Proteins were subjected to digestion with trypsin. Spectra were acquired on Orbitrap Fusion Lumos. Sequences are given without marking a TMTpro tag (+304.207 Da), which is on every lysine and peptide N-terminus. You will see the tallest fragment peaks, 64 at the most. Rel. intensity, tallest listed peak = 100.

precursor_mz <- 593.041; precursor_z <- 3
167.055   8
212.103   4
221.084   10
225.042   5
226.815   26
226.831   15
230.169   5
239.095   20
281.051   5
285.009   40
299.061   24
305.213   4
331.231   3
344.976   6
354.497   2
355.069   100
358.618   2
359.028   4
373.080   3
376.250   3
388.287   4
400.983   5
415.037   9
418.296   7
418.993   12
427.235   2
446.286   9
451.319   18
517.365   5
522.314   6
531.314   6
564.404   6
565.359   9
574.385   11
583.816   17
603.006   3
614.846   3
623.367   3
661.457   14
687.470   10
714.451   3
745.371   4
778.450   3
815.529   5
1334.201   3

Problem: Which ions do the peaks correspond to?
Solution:
451.32  y1 +K
564.40  y2 +L
661.46  y3 +P
331.23  y3²⁺
418.30  b1 +I
517.37  b2 +V
574.39  b3 +G
687.47  b4 +L
815.53  b5 +Q
305.21  tag ion

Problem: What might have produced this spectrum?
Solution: IVGLQTEAPLK [secure]